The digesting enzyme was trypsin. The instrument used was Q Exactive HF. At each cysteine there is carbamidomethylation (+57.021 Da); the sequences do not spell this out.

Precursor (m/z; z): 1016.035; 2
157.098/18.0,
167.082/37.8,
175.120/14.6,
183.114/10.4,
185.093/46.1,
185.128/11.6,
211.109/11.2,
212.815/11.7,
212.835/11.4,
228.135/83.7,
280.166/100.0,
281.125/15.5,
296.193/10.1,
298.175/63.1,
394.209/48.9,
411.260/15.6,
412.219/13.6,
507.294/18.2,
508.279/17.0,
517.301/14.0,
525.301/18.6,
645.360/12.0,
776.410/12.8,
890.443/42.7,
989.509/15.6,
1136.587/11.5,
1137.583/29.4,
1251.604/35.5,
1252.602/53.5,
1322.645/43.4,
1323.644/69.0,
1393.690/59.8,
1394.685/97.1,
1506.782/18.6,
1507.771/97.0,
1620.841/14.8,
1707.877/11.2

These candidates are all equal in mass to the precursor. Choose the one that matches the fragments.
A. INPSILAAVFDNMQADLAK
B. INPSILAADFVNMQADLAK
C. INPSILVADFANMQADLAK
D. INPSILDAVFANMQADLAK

B fits best. The number of matched b and y ions is 11 for A, 13 for B, 9 for C and 9 for D.

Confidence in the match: secure, 99%
Fragment matches: 211.109 (b2-NH3), 228.135 (b2), 280.166 (PSI-H2O internal), 298.175 (PSI internal), 394.209 (b4-H2O), 411.260 (PSIL internal), 412.219 (b4), 507.294 (b5-H2O), 508.279 (b5-NH3), 517.301 (y5), 525.301 (b5), 645.360 (y6), 776.410 (y7), 890.443 (y8), 989.509 (y9), 1136.587 (y10), 1251.604 (y11), 1252.602 (y11 13C), 1322.645 (y12), 1323.644 (y12 13C), 1393.690 (y13), 1394.685 (y13 13C), 1506.782 (y14)